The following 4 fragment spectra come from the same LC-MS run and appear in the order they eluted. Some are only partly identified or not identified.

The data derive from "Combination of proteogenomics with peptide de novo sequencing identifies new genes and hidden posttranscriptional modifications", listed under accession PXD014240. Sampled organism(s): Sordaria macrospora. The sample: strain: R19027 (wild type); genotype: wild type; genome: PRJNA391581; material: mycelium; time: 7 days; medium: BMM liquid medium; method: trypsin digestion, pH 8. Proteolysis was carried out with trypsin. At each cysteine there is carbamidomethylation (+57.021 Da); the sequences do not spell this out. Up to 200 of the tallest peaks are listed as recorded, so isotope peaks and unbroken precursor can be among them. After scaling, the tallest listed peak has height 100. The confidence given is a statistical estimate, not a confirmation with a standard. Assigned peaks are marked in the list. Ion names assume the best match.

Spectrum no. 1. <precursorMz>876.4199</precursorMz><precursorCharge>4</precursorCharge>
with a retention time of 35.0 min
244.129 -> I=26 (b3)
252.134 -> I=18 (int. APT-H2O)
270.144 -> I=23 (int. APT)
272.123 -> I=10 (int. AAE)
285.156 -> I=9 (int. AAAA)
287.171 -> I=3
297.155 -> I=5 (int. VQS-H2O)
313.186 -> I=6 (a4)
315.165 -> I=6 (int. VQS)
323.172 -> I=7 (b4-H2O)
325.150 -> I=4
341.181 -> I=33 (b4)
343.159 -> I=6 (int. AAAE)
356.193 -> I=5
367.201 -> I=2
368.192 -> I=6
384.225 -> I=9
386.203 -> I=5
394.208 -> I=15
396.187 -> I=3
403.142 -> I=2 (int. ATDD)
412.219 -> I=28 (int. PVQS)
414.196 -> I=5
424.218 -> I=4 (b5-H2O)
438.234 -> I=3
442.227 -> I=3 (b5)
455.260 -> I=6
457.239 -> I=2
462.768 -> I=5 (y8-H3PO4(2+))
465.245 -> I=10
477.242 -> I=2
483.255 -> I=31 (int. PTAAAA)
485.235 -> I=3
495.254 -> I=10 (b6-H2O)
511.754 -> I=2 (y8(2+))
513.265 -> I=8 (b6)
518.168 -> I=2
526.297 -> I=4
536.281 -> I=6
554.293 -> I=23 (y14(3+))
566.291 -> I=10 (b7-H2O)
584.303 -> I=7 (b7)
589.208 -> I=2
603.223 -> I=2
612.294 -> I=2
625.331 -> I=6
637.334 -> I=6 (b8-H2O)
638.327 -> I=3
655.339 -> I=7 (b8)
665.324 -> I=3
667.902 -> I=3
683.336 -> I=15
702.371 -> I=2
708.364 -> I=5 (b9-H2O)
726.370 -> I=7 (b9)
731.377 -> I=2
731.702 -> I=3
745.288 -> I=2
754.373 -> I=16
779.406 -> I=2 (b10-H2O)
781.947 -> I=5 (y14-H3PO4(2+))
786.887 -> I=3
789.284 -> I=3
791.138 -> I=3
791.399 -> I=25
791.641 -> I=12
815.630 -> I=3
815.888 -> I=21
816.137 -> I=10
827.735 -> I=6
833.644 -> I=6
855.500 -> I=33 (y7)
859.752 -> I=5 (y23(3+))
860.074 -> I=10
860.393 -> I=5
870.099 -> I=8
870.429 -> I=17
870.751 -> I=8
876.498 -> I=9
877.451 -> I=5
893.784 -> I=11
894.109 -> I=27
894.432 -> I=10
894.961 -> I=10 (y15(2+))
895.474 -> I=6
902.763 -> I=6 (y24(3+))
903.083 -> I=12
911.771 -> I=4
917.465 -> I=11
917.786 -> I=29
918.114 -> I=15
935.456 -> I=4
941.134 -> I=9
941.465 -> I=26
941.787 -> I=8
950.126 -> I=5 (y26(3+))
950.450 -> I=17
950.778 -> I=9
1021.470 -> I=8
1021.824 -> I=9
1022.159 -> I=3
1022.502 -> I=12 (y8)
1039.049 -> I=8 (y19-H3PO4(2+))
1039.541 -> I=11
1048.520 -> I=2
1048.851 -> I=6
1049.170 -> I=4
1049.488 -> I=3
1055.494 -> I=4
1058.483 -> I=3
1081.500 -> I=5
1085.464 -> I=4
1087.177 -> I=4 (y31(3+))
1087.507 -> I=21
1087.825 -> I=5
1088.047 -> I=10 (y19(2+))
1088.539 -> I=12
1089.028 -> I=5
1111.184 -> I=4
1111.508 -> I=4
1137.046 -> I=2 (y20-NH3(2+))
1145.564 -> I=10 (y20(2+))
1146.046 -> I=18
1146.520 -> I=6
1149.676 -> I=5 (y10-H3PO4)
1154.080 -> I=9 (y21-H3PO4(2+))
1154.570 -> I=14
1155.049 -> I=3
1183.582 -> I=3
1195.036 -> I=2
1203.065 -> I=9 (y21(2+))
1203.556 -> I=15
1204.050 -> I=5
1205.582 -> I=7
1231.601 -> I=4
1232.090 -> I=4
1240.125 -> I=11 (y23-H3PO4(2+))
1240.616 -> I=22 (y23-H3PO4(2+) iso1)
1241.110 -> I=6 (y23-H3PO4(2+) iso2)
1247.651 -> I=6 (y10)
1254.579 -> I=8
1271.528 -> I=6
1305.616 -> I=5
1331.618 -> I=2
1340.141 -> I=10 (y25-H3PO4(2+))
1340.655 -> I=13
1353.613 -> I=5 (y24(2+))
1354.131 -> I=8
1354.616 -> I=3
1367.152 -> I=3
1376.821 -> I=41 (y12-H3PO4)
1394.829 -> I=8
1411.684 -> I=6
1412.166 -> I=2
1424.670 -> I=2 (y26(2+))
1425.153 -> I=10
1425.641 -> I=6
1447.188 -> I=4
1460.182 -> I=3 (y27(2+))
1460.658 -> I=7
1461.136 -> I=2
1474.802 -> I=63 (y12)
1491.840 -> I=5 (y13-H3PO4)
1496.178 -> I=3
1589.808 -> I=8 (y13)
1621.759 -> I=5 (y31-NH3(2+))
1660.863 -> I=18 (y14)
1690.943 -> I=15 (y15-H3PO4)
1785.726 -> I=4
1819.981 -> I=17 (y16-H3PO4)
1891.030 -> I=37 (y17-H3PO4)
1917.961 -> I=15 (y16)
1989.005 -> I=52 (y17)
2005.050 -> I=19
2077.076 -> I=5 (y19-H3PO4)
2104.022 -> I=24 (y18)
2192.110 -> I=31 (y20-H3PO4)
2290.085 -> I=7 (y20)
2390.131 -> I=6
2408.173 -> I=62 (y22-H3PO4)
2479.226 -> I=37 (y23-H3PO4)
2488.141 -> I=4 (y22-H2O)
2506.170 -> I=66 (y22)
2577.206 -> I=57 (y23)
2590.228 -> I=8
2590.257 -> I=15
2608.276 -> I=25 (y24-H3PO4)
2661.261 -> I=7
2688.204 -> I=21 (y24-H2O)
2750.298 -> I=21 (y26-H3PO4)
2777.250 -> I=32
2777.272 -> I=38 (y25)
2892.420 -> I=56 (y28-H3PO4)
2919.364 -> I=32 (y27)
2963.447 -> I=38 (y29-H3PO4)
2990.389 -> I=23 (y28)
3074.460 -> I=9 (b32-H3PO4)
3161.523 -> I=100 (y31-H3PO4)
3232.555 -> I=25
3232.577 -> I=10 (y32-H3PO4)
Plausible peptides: {"TAAPTAAAAAEATDDADAEQADARPKS(+79.97)PVQSIRR": "75%", "TAAPTAAAAAEATDDADAEQADARPKSPVQS(+79.97)IRR": "15%"}
The doubt is over which residue is modified.
Observed mass: 3501.650 Da

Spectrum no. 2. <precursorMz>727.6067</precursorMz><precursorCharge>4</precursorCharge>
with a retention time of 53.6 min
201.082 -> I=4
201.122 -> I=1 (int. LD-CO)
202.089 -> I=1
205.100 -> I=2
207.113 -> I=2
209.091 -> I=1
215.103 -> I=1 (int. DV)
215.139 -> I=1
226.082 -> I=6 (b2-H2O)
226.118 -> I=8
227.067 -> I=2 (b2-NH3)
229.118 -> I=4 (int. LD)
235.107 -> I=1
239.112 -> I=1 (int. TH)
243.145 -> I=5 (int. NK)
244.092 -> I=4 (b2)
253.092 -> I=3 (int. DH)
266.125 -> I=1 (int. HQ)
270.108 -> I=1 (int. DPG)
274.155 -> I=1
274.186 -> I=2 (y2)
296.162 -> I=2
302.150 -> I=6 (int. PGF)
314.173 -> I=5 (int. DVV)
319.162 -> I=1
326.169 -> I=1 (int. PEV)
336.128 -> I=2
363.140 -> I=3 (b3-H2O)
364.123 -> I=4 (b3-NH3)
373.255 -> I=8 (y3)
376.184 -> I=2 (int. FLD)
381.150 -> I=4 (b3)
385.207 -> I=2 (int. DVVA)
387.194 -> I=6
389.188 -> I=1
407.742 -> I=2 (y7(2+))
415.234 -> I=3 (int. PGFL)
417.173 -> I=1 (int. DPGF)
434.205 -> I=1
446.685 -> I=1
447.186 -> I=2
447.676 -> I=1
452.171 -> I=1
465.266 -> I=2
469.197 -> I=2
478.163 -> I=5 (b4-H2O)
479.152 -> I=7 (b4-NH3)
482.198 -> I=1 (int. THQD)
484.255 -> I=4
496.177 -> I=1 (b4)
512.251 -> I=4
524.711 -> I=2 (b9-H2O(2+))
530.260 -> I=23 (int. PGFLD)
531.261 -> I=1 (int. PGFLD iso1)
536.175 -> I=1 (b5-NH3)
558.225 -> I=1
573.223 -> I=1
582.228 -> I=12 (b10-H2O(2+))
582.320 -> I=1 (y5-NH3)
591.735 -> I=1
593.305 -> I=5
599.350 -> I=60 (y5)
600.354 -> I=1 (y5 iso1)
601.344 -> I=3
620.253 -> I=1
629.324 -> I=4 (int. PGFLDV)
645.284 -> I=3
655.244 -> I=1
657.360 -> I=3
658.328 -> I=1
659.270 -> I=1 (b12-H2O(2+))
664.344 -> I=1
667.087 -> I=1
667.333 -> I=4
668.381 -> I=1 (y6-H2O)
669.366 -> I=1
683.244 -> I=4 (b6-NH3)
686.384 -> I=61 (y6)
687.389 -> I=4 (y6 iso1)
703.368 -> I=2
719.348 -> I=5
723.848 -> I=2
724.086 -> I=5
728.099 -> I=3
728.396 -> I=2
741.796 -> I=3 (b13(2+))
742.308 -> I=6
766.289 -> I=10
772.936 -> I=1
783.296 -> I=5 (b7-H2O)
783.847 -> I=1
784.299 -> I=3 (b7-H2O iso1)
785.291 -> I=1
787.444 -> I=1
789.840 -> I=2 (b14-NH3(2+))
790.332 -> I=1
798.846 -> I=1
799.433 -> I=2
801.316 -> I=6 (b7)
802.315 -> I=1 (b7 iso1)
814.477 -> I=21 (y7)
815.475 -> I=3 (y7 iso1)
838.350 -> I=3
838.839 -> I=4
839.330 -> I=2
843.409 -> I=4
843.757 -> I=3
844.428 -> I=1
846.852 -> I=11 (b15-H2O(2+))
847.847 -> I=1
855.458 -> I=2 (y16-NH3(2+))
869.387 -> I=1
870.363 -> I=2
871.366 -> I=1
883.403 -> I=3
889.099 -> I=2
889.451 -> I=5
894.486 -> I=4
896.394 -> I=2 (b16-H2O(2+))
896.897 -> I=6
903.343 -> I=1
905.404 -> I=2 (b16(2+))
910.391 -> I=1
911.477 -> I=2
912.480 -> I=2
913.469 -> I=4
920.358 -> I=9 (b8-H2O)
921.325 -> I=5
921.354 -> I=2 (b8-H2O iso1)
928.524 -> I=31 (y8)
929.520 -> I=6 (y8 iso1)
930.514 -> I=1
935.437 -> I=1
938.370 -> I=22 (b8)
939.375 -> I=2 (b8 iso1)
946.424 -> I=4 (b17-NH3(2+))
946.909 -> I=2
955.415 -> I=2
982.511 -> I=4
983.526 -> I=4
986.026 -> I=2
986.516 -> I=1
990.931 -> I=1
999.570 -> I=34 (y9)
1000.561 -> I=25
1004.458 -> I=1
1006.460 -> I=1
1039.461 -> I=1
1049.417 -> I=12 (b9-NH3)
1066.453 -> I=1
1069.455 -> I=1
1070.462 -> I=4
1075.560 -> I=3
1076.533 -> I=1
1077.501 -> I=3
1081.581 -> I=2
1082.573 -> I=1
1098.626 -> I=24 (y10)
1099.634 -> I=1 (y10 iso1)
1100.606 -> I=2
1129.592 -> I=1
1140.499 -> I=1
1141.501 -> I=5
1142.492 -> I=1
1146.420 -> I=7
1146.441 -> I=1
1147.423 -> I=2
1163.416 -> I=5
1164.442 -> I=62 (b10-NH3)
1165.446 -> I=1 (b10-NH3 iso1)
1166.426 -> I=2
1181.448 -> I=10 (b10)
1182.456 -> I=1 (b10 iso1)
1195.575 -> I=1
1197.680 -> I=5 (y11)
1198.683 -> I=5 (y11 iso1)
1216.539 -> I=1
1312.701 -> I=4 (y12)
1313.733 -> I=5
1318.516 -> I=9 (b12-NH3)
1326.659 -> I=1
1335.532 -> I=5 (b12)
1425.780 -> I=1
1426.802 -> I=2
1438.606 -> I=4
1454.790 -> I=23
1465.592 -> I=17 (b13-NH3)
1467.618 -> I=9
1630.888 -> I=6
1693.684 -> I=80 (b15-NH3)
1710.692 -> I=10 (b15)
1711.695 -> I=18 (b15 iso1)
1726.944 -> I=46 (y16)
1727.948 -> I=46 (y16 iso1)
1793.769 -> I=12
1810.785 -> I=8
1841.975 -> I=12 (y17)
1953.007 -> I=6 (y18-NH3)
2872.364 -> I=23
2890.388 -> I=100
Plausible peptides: {"QDHN(+0.98)GFTHQDPGFLDVVANKSPEVVR": "98%"}
Mods: deamidation on N4 | Elemental formula: C127H191N37O42 | Observed mass: 2906.398 Da

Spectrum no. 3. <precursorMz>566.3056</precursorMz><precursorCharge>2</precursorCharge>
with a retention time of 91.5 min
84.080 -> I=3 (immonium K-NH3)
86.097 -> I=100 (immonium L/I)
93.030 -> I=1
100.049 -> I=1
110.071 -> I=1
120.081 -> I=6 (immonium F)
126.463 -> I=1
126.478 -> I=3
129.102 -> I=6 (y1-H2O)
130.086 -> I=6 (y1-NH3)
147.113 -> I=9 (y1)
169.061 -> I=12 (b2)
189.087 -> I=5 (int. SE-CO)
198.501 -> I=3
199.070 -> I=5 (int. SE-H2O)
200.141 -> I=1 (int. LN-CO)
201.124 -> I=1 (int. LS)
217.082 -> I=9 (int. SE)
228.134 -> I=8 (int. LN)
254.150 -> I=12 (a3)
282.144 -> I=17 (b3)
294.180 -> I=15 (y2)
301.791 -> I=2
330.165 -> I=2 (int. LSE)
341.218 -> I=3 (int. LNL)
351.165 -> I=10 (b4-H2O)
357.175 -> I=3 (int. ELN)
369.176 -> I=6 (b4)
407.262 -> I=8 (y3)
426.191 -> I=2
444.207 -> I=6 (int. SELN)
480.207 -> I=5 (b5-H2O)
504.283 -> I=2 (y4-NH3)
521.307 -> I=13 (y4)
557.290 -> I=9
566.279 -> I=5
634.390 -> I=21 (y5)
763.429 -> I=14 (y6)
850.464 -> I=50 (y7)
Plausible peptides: {"AN(-17.03)LSELNLFK": "75%"}
Observed mass: 1130.597 Da

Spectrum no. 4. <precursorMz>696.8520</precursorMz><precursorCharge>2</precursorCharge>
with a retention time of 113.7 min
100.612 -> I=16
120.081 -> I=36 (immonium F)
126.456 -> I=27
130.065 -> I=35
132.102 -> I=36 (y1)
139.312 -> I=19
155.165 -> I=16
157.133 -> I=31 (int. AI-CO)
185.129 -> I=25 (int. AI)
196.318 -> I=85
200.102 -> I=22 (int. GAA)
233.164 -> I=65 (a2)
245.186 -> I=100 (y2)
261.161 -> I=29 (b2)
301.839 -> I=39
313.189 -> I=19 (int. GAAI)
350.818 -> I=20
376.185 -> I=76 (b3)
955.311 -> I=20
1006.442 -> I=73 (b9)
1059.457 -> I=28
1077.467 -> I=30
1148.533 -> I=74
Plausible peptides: {"FLDLGCGWGAAIL": "99%"}
Mods: only the fixed ones | Elemental formula: C65H97N15O17S | Observed mass: 1391.689 Da